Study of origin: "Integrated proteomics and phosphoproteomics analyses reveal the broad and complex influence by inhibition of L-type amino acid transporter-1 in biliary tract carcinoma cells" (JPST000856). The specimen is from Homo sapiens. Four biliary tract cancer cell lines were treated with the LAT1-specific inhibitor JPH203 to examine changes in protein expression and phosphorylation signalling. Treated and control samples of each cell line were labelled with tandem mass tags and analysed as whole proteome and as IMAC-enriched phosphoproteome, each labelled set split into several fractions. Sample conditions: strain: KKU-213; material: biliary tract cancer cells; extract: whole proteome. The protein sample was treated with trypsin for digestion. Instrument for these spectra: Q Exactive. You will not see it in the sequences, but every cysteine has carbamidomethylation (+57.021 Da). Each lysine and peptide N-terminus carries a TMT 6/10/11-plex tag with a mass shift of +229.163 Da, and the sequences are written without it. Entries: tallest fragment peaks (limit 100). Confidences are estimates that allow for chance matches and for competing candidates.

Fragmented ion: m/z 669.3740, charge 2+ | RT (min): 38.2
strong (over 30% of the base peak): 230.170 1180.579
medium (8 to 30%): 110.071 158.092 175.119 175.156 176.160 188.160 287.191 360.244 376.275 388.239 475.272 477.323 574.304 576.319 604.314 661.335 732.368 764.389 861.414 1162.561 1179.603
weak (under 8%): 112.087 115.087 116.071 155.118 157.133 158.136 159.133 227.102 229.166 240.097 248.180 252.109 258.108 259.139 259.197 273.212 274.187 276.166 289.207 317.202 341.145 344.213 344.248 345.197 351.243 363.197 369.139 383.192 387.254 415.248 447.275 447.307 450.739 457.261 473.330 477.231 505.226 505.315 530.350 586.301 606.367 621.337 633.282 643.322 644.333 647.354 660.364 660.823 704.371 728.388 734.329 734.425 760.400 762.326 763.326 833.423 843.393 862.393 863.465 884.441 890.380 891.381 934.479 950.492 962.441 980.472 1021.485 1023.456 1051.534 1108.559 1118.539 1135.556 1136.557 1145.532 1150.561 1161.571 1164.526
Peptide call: GTSEQETK (prob. 90%)
Molecular formula: C50[13C]8H98N12[15N]2O21
Monoisotopic mass: 1336.7240 Da
Precursor mass error: +7.1 ppm
Explained intensity: 39%
Cleavages seen: 7 of 7
Protein: CCR4-NOT transcription complex subunit 10 (CNOT10, Q9H9A5)
Residues: 405-412
Residues the ladder does not order: none
Matched peaks: 230.170 whole tag | 376.275 y1 | 604.314 b4 | 477.323 y2 | 732.368 b5 | 861.414 b6 | 287.191 b1 | 388.239 b2 | 360.244 a2 | 475.272 b3 | 576.319 a4 | 833.423 a6 | 606.367 y3 | 734.425 y4 | 447.275 a3 | 259.197 a1 | 1051.534 y7 | 950.492 y6 | 586.301 b4-H2O | 863.465 y5 | 457.261 b3-H2O | 660.364 prec-H2O++